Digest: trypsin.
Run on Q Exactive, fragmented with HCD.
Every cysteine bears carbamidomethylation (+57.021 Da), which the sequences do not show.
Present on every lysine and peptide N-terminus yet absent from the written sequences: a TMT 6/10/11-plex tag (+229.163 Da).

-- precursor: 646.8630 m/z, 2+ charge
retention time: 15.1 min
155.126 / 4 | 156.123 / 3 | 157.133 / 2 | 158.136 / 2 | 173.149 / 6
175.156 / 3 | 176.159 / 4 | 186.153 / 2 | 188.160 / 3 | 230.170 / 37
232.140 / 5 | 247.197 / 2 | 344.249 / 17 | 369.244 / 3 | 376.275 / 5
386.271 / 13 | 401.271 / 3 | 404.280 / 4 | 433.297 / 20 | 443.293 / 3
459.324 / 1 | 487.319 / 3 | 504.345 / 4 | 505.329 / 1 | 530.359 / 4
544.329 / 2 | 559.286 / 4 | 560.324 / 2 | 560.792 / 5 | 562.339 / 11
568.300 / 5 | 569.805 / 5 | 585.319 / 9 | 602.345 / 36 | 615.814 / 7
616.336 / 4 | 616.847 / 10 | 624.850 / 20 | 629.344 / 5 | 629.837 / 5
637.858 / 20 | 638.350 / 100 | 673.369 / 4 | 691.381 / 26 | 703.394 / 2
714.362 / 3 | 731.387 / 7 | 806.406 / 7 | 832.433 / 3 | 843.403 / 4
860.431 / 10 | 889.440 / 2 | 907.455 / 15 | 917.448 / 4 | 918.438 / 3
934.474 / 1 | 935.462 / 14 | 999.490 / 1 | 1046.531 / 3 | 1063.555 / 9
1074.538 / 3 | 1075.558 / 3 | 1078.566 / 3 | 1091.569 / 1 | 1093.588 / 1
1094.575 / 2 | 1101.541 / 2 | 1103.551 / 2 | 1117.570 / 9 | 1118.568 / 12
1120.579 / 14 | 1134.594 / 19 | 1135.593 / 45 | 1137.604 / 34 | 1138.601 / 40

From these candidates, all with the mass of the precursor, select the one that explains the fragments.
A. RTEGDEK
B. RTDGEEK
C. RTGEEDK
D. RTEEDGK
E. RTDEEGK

Answer: E
b and y ions matched: 6 for A, 8 for B, 6 for C, 8 for D and 12 for E.

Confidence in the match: 0.99
Peak identities: 376.28 y1+ +K; 433.30 y2+ +G; 562.34 y3+ +E; 691.38 y4+ +E; 806.41 y5+ +D; 907.46 y6+ +T; 386.27 b1+ +R; 487.32 b2+ +T; 602.35 b3+ +D; 731.39 b4+ +E; 860.43 b5+ +E; 917.45 b6+ +G; 544.33 y3-H2O+; 673.37 y4-H2O+; 889.44 y6-H2O+; 585.32 b3-NH3+; 714.36 b4-NH3+; 843.40 b5-NH3+; 459.32 a2+; 703.39 a4+; 832.43 a5+; 637.86 precursor-H2O++; 638.35 precursor-NH3++; 230.17 tag ion